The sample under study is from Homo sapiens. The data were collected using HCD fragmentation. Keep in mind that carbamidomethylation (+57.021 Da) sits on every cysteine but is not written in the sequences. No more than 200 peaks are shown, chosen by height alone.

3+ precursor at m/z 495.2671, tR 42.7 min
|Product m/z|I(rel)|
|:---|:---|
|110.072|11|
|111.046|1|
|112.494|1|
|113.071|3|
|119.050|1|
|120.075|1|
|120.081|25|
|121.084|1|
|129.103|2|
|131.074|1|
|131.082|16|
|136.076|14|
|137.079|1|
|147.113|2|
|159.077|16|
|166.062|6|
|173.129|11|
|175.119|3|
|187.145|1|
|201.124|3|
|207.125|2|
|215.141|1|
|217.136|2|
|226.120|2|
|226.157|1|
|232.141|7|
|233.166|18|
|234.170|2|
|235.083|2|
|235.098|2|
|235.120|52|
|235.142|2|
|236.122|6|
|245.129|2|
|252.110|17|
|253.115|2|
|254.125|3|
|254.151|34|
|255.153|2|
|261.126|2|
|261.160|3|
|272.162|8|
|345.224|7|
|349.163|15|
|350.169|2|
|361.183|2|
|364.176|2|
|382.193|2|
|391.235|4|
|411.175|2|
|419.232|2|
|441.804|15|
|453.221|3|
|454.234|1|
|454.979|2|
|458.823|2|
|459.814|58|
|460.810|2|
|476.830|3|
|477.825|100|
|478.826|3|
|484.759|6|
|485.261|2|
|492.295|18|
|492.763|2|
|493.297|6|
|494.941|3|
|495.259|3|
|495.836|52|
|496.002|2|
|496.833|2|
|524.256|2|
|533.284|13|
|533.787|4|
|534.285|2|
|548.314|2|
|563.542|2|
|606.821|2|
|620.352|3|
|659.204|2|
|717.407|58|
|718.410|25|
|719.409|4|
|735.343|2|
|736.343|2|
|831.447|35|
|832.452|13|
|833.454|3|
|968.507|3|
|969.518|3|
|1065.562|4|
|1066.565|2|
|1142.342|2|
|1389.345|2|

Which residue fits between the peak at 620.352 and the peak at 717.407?
The match is proline (P): gap 97.055, residue mass 97.053.

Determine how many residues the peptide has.
The peptide has 13 residues.

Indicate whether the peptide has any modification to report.
No.

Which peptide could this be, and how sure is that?
ASLFPHNPQFIGR
Confidence in the match: very strong, 99%

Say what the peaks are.
717.407	y6
235.120	internal PH
831.447	y7
254.151	b3-18
718.410	y6 M+1
120.081	F immonium
492.295	y4
233.166	internal LF-28
252.110	internal HN
159.077	b2
131.082	a2
349.163	internal PHN
832.452	y7 M+1
533.284	y9^2
173.129	internal SL-28
110.072	H immonium
272.162	b3
232.141	y2
345.224	y3
484.759	y8^2
236.122	internal PH M+1
493.297	y4 M+1
719.409	y6 M+2
391.235	a4
533.787	y9^2 M+1
1065.562	y9
261.160	internal LF
201.124	internal SL
833.454	y7 M+2
175.119	y1
969.518	y8 M+1
620.352	y5
968.507	y8
255.153	b3-18 M+1
606.821	y10^2
253.115	internal HN M+1
1066.565	y9 M+1
245.129	internal FP
485.261	y8^2 M+1
350.169	internal PHN M+1
226.120	internal PQ
419.232	b4
234.170	internal LF-28 M+1
534.285	y9^2 M+2
207.125	internal PH-28
217.136	internal FP-28
121.084	F immonium M+1

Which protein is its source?
Ribosome production factor 1 (RPF1, Q9H9Y2), residues 264 to 276.

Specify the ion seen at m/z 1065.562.
Peak at m/z 1065.562, assigned y9: the last 9 residues (PHNPQFIGR), charge 1+.